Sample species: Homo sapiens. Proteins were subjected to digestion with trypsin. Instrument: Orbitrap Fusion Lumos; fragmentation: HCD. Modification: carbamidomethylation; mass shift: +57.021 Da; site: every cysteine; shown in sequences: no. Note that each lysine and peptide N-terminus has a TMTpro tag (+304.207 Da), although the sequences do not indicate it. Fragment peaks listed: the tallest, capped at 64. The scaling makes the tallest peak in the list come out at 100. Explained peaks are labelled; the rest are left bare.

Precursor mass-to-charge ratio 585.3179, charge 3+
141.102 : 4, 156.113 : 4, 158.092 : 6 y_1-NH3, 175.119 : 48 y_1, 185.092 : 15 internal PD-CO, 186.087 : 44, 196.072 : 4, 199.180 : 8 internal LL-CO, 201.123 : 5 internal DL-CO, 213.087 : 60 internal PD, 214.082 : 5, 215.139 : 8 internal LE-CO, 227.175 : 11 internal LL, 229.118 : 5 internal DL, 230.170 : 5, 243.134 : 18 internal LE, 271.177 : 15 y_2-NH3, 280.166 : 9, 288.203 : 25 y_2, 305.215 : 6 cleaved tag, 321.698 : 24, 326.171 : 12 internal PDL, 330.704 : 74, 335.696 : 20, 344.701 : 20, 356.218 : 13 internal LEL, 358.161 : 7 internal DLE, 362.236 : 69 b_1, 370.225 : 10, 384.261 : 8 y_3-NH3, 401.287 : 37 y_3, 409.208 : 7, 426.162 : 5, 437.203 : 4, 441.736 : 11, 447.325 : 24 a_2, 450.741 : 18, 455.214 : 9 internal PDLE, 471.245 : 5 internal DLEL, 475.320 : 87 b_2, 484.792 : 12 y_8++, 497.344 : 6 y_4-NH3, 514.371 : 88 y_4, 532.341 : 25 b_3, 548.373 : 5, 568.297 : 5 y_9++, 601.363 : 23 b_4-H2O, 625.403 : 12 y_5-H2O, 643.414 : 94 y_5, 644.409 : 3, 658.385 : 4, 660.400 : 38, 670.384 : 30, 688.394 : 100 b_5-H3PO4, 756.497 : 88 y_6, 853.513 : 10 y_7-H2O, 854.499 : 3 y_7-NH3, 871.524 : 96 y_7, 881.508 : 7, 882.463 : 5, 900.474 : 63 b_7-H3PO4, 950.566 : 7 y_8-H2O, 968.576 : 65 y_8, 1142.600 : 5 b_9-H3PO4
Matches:
- GLGSS(+79.97)PDLELLLR [tentative]
- GLGS(+79.97)SPDLELLLR [tentative]